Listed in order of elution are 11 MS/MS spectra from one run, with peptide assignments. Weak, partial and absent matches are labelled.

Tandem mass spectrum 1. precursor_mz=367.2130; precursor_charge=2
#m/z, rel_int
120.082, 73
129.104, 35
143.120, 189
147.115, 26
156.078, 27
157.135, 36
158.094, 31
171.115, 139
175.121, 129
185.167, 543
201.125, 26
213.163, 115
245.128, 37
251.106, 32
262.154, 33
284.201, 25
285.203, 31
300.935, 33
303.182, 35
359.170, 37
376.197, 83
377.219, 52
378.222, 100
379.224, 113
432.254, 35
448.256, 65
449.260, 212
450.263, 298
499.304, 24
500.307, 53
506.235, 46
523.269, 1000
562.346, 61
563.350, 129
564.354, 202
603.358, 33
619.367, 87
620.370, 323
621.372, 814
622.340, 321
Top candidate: not identified

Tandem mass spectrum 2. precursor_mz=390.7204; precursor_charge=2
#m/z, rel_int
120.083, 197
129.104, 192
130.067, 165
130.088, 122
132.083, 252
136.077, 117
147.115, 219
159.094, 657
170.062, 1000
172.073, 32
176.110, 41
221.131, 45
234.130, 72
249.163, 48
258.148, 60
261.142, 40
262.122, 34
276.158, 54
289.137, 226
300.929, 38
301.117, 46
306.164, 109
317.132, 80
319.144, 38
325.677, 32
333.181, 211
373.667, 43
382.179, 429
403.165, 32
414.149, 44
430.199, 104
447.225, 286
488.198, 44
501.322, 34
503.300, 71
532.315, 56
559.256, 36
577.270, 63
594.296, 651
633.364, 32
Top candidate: FTTANVK
Probability: 50%
Lower-ranked matches: FTLTNGK (5%); none of these (45%)
Peak annotations for the leading candidate: y1 (147.115) | Imm-F (120.083) | y1-H2O (129.104) | y1-NH3 (130.088) | y5-NH3 2+ (258.148) | y5 (532.315) | a2 (221.131) | y6 (633.364)

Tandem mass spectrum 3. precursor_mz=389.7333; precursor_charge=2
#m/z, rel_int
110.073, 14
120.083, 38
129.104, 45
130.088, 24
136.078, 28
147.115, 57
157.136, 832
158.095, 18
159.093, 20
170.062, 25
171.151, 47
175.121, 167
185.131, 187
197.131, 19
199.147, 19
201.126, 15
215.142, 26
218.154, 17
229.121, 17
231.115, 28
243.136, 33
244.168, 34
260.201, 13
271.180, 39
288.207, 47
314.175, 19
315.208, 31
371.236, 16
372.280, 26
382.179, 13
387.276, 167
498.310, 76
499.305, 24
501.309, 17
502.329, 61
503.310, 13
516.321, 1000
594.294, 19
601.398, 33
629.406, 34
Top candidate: no reliable match

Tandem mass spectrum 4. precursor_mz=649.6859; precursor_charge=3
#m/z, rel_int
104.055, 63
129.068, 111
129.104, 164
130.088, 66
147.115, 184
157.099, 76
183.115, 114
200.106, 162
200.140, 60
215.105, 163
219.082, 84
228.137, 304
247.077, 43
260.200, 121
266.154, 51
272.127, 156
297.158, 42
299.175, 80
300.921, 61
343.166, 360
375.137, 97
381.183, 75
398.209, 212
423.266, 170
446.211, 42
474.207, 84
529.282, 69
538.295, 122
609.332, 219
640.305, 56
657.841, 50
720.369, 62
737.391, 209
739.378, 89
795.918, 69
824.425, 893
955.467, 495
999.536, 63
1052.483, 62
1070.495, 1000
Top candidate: VGTVLYGVEPSRGELADGK
Probability: 90%
Share of listed intensity explained: 11% | Cleavages seen: 5 of 18 | Residues whose order the peaks leave open: V1-G2, T3-V4, G7-G18
Peak annotations: y1 (147.115) | a2 (129.104) | y14 2+ (739.378) | b2 (157.099) | y15 2+ (795.918) | y1-NH3 (130.088) | y13 2+ (657.841)
Looks chimeric with: AGVDMSQADYLK (2+, m/z 649.32): b2 (129.068) | b3 (228.137) | y2 (260.200) | b4 (343.166) | y3 (423.266) | b5 (474.207) | y4 (538.295) | y5 (609.332) | y6 (737.391) | y7 (824.425) | y8 (955.467) | y9 (1070.495)

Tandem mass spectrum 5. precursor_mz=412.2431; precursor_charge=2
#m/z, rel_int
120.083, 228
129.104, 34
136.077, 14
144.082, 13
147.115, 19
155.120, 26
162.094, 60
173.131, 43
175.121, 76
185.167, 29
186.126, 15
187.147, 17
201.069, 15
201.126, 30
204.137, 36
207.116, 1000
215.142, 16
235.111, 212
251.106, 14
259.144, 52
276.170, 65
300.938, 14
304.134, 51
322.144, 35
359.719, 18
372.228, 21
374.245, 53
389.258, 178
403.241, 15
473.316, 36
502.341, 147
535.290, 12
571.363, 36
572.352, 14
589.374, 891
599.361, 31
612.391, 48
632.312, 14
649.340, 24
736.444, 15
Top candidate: SFSLITR
Probability: 95%
Share of listed intensity explained: 86% | Cleavages seen: 6 of 6 | Residues whose order the peaks leave open: none
Peak annotations: a2 (207.116) | y5 (589.374) | Imm-F (120.083) | b2 (235.111) | y3 (389.258) | y4 (502.341) | y1 (175.121) | y2 (276.170) | y2-NH3 (259.144) | b3-H2O (304.134) | internal SL-CO (173.131) | y5-H2O (571.363) | b3 (322.144) | internal SL (201.126) | y3-NH3 (372.228) | y6-H2O 2+ (359.719) | internal IT-CO (187.147) | internal IT (215.142) | y6 (736.444) | prec-H2O 2+ (403.241) | y5-NH3 (572.352)

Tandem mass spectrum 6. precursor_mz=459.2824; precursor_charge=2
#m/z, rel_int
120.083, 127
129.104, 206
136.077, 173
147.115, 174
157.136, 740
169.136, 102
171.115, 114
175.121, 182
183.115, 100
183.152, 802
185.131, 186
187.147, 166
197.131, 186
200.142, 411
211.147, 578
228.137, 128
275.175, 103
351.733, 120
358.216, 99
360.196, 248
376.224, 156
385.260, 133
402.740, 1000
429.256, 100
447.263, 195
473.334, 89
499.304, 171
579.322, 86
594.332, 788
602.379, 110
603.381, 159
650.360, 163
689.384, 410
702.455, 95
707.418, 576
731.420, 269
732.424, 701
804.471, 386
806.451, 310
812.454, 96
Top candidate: LPLFATQK
Probability: 99%
Share of listed intensity explained: 48% | Cleavages seen: 7 of 7 | Residues whose order the peaks leave open: none
Peak annotations: y7 2+ (402.740) | a2 (183.152) | y5 (594.332) | b2 (211.147) | y6 (707.418) | y7 (804.471) | y1-H2O (129.104) | y4 (447.263) | y1 (147.115) | y3 (376.224) | Imm-F (120.083) | y2 (275.175) | y4-H2O (429.256) | y3-H2O (358.216)

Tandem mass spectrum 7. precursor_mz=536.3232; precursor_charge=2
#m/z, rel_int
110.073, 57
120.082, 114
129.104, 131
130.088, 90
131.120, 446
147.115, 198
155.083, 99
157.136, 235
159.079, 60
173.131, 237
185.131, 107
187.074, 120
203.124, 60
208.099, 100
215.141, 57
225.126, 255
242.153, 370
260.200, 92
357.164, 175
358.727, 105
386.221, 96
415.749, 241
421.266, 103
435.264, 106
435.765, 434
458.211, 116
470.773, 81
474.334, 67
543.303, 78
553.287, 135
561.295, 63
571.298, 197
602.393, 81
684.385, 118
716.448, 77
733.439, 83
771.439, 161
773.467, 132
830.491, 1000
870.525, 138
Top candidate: no confident match

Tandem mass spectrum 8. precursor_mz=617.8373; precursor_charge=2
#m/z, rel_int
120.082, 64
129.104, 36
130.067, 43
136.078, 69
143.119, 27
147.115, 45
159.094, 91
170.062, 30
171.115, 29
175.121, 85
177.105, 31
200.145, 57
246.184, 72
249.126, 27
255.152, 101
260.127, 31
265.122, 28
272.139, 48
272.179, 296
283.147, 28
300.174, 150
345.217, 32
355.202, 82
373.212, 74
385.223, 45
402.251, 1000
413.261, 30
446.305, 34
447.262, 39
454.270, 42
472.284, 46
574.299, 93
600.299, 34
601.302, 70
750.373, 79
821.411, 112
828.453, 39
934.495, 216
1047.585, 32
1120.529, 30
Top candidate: unidentified

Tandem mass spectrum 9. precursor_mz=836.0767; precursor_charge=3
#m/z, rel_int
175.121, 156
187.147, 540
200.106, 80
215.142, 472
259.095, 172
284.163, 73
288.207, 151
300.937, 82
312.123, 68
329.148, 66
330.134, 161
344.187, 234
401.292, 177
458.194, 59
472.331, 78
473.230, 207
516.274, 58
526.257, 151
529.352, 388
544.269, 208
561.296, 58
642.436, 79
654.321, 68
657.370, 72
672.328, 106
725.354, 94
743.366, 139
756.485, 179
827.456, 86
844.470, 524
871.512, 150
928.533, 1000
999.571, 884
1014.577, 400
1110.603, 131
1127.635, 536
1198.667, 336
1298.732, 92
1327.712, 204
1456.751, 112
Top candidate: no peptide assigned

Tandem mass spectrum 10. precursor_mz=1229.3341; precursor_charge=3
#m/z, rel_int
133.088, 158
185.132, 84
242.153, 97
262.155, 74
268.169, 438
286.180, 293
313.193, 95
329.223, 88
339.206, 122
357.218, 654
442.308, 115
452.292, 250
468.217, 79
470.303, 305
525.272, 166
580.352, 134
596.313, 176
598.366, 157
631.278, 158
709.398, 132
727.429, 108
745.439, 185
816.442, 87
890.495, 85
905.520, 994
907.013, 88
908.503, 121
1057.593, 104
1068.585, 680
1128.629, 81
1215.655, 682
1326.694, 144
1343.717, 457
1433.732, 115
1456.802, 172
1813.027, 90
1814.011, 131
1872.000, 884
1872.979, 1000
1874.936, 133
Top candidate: none found

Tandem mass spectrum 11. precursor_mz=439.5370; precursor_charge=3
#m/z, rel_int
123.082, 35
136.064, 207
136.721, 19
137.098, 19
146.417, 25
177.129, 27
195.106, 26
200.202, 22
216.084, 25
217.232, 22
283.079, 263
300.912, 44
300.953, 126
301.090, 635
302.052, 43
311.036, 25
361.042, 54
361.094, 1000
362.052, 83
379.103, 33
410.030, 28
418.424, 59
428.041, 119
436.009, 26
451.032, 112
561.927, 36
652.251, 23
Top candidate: no peptide assigned

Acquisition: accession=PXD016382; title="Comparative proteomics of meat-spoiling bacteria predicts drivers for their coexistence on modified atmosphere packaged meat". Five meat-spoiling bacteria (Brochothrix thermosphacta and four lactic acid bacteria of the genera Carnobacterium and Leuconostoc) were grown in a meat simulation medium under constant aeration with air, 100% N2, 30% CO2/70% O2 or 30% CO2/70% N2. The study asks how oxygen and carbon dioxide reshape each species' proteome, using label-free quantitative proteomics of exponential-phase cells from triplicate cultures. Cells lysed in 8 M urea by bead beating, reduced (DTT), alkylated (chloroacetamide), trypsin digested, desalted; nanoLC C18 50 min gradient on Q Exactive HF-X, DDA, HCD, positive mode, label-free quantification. The protein sample was treated with trypsin for digestion. Mass spectrometer: Q Exactive HF-X. Fragmentation method: HCD.